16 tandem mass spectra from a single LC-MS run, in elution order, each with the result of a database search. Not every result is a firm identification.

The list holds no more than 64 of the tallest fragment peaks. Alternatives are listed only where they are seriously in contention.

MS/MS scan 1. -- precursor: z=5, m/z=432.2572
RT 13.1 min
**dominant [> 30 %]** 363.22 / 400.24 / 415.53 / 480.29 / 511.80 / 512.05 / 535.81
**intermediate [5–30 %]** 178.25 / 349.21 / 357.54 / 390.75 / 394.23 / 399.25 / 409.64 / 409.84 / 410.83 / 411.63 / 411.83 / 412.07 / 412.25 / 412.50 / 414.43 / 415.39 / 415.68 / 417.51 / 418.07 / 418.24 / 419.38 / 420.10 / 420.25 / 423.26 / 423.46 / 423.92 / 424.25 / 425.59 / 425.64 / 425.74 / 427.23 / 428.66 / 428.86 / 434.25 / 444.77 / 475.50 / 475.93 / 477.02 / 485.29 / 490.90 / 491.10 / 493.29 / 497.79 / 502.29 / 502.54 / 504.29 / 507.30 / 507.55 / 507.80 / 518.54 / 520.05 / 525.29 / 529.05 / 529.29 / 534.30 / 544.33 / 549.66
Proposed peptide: [Acetyl]-AGRGKGKTSGKKAVSRSAKAGL (confidence 55%)
Measured neutral mass: 2156.250 Da
Labelled peaks:
mz,ion
444.77,y9²⁺
480.29,y10²⁺
544.33,y11²⁺
363.22,y11³⁺
349.21,b7²⁺
535.81,b11²⁺
400.24,b12³⁺
423.92,b13³⁺
529.29,y6-NH3
428.66,p-H2O⁵⁺
428.86,p-NH3⁵⁺
399.25,GRGK internal
424.25,b13³⁺ M+1

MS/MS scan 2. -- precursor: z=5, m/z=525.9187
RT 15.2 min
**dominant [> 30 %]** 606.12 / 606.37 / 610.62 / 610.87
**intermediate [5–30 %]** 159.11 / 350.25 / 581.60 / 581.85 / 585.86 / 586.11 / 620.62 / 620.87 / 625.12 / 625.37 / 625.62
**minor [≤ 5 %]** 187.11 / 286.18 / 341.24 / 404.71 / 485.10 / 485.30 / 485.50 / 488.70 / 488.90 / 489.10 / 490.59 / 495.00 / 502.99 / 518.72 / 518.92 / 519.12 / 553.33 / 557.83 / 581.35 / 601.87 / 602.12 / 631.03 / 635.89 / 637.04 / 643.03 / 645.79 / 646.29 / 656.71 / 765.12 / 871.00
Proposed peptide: SVVIQKEKNQIKVTTTEPKKAKK (confidence 60%)
Measured neutral mass: 2624.557 Da
Labelled peaks:
mz,ion
350.25,y6²⁺
488.70,y21⁵⁺
187.11,b2
286.18,b3
643.03,b17³⁺
557.83,y10-NH3²⁺
625.37,b11-H2O²⁺
159.11,a2
488.90,y21⁵⁺ M+1
489.10,y21⁵⁺ M+2

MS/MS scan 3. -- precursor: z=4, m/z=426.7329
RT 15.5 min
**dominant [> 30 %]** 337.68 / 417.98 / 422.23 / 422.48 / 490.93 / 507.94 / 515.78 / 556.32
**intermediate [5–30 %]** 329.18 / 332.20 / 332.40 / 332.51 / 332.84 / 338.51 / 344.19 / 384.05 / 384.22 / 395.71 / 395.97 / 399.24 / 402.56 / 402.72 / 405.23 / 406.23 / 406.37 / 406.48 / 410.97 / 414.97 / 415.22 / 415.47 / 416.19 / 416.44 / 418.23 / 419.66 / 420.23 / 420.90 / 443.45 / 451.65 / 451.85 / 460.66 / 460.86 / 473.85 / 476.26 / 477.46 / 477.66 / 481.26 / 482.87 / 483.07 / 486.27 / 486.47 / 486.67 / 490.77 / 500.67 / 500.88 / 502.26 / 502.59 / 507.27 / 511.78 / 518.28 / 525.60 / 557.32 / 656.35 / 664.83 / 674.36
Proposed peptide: LRKRM[Oxidation]NTNPTRGPF (confidence 90%)
Theoretical neutral mass: 1702.9049 Da; Species: Chlamydomonas reinhardtii; Measured neutral mass: 1702.902 Da
Labelled peaks:
mz,ion
476.26,y4
674.36,y6
337.68,y6²⁺
515.78,b8²⁺
344.19,b8³⁺
481.26,b12³⁺
656.35,y6-H2O
399.24,b6-H2O²⁺
507.27,b8-NH3²⁺
422.23,p-H2O⁴⁺
422.48,p-NH3⁴⁺

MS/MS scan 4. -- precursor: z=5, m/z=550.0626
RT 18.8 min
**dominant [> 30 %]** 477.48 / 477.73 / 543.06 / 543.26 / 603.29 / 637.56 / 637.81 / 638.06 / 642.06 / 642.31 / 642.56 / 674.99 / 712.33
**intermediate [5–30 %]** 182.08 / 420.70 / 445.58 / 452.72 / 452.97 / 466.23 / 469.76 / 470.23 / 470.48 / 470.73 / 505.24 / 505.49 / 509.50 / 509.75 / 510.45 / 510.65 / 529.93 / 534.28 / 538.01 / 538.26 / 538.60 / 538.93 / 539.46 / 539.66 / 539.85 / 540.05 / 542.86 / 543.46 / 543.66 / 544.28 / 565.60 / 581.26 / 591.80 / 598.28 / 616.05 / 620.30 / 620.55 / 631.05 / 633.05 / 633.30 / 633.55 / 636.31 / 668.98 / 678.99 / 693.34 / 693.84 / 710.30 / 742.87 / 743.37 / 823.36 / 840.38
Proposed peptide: RGRM[Oxidation]STKEVDEQM[Oxidation]LNVQNKNSSY (confidence 60%)
Measured neutral mass: 2745.277 Da
Labelled peaks:
mz,ion
182.08,y1
598.28,y5
712.33,y6
840.38,y7
420.70,y7²⁺
470.23,y8²⁺
603.29,b15³⁺
636.31,b16³⁺
678.99,b17³⁺
581.26,y5-NH3
823.36,y7-NH3
470.73,y8²⁺ M+1

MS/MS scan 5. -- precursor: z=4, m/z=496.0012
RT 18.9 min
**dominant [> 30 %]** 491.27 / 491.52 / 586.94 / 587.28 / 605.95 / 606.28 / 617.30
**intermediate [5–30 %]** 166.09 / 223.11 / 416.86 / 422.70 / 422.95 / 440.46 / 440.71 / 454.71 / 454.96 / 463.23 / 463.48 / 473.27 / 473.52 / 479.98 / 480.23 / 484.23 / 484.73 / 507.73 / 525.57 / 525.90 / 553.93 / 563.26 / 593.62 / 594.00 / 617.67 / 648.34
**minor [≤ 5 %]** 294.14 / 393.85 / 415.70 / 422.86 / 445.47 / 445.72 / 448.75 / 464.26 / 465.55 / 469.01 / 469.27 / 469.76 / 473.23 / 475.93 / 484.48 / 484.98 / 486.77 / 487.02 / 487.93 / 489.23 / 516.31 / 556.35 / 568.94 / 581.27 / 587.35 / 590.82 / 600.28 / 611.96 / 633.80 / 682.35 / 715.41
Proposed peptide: GHAGARSGGDLESAQAKNAAL (confidence 90%)
Theoretical neutral mass: 1979.9773 Da; Species: Chlamydomonas reinhardtii; Measured neutral mass: 1979.976 Da
Labelled peaks:
mz,ion
516.31,y5
587.35,y6
715.41,y7
633.80,b14²⁺
422.86,b14³⁺
465.55,b15³⁺
489.23,b16³⁺
593.62,b19³⁺
617.30,b20³⁺

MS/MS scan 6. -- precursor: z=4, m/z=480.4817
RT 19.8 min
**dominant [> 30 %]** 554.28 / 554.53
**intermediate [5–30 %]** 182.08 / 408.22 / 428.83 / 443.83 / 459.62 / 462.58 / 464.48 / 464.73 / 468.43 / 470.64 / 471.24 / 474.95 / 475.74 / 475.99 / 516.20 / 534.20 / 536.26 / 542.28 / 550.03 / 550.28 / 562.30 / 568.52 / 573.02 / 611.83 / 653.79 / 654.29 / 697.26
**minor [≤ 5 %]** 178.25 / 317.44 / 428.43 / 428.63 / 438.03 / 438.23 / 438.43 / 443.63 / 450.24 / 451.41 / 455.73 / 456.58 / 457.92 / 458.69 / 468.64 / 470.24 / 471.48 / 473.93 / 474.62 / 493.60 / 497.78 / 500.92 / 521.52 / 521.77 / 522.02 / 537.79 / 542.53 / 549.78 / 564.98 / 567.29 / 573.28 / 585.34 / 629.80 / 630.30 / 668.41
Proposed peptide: M[Oxidation]RDDYVEKDRSRGIY (confidence 90%)
Theoretical neutral mass: 1917.9003 Da; Species: Chlamydomonas reinhardtii; Measured neutral mass: 1917.898 Da
Labelled peaks:
mz,ion
182.08,y1
497.78,y8²⁺
562.30,y9²⁺
611.83,y10²⁺
408.22,y10³⁺
462.58,y11³⁺
500.92,y12³⁺
534.20,b4
697.26,b5
653.79,b10-H2O²⁺
654.29,b10-NH3²⁺
464.48,p-CH4SO⁴⁺
464.73,p-CH4SO⁴⁺ M+1

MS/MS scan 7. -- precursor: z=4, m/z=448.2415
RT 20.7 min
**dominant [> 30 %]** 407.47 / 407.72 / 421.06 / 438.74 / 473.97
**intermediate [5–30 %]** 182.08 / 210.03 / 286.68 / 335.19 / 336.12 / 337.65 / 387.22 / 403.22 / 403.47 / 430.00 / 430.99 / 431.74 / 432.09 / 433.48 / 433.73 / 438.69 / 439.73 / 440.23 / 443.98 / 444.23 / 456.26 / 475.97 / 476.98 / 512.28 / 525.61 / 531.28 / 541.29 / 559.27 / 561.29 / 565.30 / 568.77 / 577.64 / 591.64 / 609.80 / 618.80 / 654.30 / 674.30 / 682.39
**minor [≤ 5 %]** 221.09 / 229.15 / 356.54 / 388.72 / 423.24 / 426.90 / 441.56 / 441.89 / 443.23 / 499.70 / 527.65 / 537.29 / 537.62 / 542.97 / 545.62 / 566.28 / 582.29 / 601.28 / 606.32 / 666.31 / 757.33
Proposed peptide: RLQRDLERAERQGY (confidence 90%)
Theoretical neutral mass: 1788.9343 Da; Species: Chlamydomonas reinhardtii; Measured neutral mass: 1788.937 Da
Labelled peaks:
mz,ion
182.08,y1
440.23,y7²⁺
561.29,y9²⁺
618.80,y10²⁺
335.19,b5²⁺
456.26,b7²⁺
356.54,b8³⁺
423.24,b10³⁺
221.09,y2-H2O
609.80,y10-H2O²⁺
443.98,p-NH3⁴⁺
444.23,p-NH3⁴⁺ M+1

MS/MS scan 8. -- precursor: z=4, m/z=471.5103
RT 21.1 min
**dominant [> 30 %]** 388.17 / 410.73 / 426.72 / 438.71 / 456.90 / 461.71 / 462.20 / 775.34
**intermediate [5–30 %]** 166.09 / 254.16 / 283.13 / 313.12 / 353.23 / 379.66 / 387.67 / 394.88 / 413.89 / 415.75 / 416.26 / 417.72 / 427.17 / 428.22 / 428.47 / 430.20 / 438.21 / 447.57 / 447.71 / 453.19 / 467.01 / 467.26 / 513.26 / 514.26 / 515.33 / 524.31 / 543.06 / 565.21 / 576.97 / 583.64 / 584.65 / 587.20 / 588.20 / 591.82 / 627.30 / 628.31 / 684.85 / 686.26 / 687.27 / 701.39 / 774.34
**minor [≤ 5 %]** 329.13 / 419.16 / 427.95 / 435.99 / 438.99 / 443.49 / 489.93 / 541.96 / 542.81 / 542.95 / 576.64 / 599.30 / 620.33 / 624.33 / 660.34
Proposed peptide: RVRREELGGEGEVRQL (confidence 90%)
Theoretical neutral mass: 1882.0133 Da; Species: Chlamydomonas reinhardtii; Measured neutral mass: 1882.012 Da
Labelled peaks:
mz,ion
416.26,y3
515.33,y4
701.39,y6
591.82,b10²⁺
394.88,b10³⁺
620.33,b11²⁺
413.89,b11³⁺
684.85,b12²⁺
456.90,b12³⁺
489.93,b13³⁺
541.96,b14³⁺
584.65,b15³⁺
467.01,p-H2O⁴⁺
467.26,p-NH3⁴⁺

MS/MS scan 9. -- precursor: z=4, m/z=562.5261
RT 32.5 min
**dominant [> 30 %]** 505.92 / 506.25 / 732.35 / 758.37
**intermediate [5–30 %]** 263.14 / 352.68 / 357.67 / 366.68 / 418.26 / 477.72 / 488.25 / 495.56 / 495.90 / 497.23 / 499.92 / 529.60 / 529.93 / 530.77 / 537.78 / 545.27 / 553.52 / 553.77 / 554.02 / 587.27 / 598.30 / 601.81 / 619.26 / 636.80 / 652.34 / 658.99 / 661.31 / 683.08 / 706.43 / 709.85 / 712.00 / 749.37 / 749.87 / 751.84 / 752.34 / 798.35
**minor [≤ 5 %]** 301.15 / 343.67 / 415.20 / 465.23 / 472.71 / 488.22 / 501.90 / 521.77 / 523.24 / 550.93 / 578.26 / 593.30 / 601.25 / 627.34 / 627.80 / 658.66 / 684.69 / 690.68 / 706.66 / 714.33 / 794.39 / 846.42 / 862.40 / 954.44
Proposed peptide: LC[Carbamidomethyl]RSGSAPDTQVISDNVKHY (confidence 99%)
Theoretical neutral mass: 2246.0750 Da; Species: Chlamydomonas reinhardtii; Measured neutral mass: 2246.075 Da
Labelled peaks:
mz,ion
862.40,y7
537.78,y9²⁺
601.81,y10²⁺
652.34,y11²⁺
709.85,y12²⁺
758.37,y13²⁺
505.92,y13³⁺
529.60,y14³⁺
658.66,y18³⁺
712.00,y19³⁺
661.31,b6
732.35,b7
366.68,b7²⁺
415.20,b8²⁺
472.71,b9²⁺
523.24,b10²⁺
587.27,b11²⁺
636.80,b12²⁺
593.30,y10-NH3²⁺
749.37,y13-H2O²⁺
714.33,b7-H2O
357.67,b7-H2O²⁺
578.26,b11-H2O²⁺
627.80,b12-H2O²⁺
506.25,y13³⁺ M+1
529.93,y14³⁺ M+1
658.99,y18³⁺ M+1
749.87,y13-H2O²⁺ M+1

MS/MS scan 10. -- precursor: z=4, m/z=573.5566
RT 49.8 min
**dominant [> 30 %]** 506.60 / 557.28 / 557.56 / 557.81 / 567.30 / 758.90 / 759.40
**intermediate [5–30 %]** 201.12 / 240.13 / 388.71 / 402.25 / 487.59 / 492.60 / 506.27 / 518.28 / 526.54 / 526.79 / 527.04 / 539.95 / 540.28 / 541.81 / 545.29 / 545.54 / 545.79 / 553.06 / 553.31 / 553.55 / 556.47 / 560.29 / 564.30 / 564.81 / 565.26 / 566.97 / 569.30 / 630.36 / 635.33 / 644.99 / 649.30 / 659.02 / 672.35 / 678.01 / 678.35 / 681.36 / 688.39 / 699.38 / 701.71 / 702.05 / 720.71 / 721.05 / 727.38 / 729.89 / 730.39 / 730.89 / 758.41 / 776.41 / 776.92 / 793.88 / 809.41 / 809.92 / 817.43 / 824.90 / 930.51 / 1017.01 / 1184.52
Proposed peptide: STKGM[Oxidation]RVPGGM[Oxidation]KVIEEAVEKL (confidence 90%)
Theoretical neutral mass: 2290.2025 Da; Measured neutral mass: 2290.197 Da
Labelled peaks:
mz,ion
688.39,y6
817.43,y7
930.51,y8
758.41,y14²⁺
659.02,y18³⁺
701.71,y19³⁺
526.54,y19⁴⁺
776.41,b7
388.71,b7²⁺
681.36,b13²⁺
678.01,b19³⁺
720.71,b20³⁺
672.35,b13-H2O²⁺
557.56,p-CH4SO⁴⁺
569.30,p-NH3⁴⁺
526.79,y19⁴⁺ M+1
527.04,y19⁴⁺ M+2
557.81,p-CH4SO⁴⁺ M+1
678.35,b19³⁺ M+1
702.05,y19³⁺ M+1
721.05,b20³⁺ M+1

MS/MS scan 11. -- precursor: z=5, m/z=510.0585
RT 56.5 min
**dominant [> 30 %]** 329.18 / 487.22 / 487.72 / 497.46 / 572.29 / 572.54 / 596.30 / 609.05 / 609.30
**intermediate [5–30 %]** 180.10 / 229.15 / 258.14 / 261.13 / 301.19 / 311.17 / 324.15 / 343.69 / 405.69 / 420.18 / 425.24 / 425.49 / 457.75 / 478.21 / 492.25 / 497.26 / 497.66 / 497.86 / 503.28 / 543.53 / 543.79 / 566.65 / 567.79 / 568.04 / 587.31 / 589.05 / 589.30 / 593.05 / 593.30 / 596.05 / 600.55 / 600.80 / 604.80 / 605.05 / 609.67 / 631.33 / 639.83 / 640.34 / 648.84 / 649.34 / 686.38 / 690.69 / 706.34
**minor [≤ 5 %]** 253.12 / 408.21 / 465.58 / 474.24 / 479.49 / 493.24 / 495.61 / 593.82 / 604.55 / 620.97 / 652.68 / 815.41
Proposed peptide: IM[Oxidation]DTNEEERVKGITVEVGRAHF (confidence 90%)
Theoretical neutral mass: 2545.2595 Da; Species: Chlamydomonas reinhardtii; Measured neutral mass: 2545.256 Da
Labelled peaks:
mz,ion
587.31,y5
343.69,y6²⁺
815.41,y7
408.21,y7²⁺
457.75,y8²⁺
566.65,y15³⁺
609.67,y16³⁺
652.68,y17³⁺
690.69,y18³⁺
261.13,b2
620.97,b16³⁺
497.26,p-CH4SO⁵⁺
497.46,p-CH4SO⁵⁺ M+1
497.66,p-CH4SO⁵⁺ M+2
497.86,p-CH4SO⁵⁺ M+3

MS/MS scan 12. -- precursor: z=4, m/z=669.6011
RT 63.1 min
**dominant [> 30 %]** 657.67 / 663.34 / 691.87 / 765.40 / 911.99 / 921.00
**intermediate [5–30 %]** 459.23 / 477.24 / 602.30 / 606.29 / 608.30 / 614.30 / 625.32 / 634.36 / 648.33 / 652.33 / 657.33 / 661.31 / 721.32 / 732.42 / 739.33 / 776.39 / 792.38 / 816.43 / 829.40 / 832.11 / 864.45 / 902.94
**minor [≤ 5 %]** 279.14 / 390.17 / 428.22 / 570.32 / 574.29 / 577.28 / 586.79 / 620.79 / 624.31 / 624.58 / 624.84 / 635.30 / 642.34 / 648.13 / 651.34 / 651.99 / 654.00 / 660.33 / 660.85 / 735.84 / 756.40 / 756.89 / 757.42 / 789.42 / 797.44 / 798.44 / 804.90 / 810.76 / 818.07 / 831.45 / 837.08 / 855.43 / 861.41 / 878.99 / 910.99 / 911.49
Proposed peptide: DINGREAVEVEPVLKGTKSTLEQY (confidence 90%)
Theoretical neutral mass: 2674.3814 Da; Species: Chlamydomonas reinhardtii; Measured neutral mass: 2674.375 Da
Labelled peaks:
mz,ion
634.36,y11²⁺
732.42,y13²⁺
910.99,y16²⁺
816.43,y22³⁺
855.43,b8
428.22,b8²⁺
789.42,b22³⁺
832.11,b23³⁺
635.30,y5-H2O
739.33,b7-NH3
911.49,y16²⁺ M+1

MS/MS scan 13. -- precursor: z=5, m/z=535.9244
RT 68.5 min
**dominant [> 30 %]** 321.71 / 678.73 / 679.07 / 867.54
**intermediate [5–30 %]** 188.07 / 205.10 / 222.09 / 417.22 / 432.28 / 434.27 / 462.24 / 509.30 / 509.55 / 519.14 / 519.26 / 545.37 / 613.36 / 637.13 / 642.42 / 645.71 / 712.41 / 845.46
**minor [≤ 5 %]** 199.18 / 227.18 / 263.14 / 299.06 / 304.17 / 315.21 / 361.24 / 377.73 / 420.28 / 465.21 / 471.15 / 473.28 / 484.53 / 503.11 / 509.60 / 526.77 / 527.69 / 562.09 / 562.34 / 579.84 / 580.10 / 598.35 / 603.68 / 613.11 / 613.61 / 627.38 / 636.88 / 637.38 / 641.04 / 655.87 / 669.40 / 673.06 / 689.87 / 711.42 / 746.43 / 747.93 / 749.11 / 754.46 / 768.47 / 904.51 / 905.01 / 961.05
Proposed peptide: LIAVKGEAKPTDKEIIIDVPLATKL (confidence 90%)
Theoretical neutral mass: 2674.5885 Da; Species: Chlamydomonas reinhardtii; Measured neutral mass: 2674.586 Da
Labelled peaks:
mz,ion
361.24,y3
432.28,y4
545.37,y5
642.42,y6
321.71,y6²⁺
227.18,b2
645.71,b18³⁺
678.73,b19³⁺
199.18,a2
679.07,b19³⁺ M+1

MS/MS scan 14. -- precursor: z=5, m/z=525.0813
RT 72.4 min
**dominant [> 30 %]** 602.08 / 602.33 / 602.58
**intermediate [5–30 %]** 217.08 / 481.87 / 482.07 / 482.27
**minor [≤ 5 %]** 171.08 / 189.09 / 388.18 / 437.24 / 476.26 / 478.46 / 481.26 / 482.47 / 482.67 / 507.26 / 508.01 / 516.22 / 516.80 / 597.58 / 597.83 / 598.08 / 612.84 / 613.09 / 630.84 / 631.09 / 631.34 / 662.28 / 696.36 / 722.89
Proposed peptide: TDPAERESVKKSIDAFVKSVTGEK (confidence 60%)
Measured neutral mass: 2620.370 Da
Labelled peaks:
mz,ion
481.87,y22⁵⁺
217.08,b2
481.26,b13³⁺
189.09,a2
482.07,y22⁵⁺ M+1
482.27,y22⁵⁺ M+2
482.47,y22⁵⁺ M+3

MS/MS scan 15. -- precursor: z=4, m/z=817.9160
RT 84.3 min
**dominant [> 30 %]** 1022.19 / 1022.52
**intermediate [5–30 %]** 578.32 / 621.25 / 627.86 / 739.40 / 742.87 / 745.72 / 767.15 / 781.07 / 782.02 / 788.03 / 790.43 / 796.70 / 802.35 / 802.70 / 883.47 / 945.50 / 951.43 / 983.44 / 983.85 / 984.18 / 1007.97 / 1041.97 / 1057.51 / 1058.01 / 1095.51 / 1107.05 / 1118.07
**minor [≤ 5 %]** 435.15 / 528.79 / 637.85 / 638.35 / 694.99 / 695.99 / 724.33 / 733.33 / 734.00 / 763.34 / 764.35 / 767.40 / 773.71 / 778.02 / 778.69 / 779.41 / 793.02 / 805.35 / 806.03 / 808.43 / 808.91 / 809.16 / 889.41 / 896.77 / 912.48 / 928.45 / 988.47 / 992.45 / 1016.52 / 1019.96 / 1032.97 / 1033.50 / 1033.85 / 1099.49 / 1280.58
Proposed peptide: LGDTGTRLEIVVIDQDTDRRSPPISVDDW (confidence 90%)
Theoretical neutral mass: 3267.6371 Da; Species: Chlamydomonas reinhardtii; Measured neutral mass: 3267.635 Da
Labelled peaks:
mz,ion
435.15,y3
621.25,y5
928.45,y8
951.43,y16²⁺
1007.97,y17²⁺
1057.51,y18²⁺
1107.05,y19²⁺
528.79,b10²⁺
578.32,b11²⁺
627.86,b12²⁺
781.07,b21³⁺
883.47,b24³⁺
912.48,b25³⁺
945.50,b26³⁺
983.85,b27³⁺
1022.19,b28³⁺
984.18,b27³⁺ M+1
1022.52,b28³⁺ M+1
1058.01,y18²⁺ M+1

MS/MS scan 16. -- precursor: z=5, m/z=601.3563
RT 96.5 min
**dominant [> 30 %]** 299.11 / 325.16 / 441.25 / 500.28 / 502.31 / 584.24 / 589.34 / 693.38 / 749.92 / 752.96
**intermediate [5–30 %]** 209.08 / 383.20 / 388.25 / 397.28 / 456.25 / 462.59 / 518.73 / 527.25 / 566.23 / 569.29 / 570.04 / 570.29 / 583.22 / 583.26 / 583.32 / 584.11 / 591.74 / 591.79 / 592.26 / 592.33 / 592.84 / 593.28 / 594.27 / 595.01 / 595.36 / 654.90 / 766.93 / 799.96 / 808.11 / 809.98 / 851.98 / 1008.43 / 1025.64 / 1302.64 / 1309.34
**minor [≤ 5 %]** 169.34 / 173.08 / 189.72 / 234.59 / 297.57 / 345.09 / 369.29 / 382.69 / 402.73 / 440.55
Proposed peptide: IC[Carbamidomethyl]EKRISGLQSLLPVLEKVVQVQRPL (confidence 60%)
Measured neutral mass: 3001.745 Da
Labelled peaks:
mz,ion
654.90,y11²⁺
752.96,y13²⁺
502.31,y13³⁺
693.38,b12²⁺
462.59,b12³⁺
749.92,b13²⁺
500.28,b13³⁺
595.36,y5-NH3

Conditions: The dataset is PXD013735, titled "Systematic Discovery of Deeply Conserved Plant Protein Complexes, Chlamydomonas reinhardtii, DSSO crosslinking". The sample under study is from Chlamydomonas reinhardtii. Co-fractionation and crosslinking mass spectrometry to discover conserved protein complexes in Chlamydomonas reinhardtii. A native cell extract was separated by size exclusion chromatography. Each fraction was crosslinked with DSSO and digested with trypsin or chymotrypsin, and each digest was run twice. Experimental condition: run type: fraction series; strain: UTEX 90; material: whole-cell native extract; treatment: DSSO crosslinking (0.5 mM, 1 hour); extract: size exclusion chromatography fraction of native extract; fraction: SEC fraction 16. The peptides result from digestion with chymotrypsin. Note that the data were acquired on Orbitrap Fusion Lumos with CID fragmentation.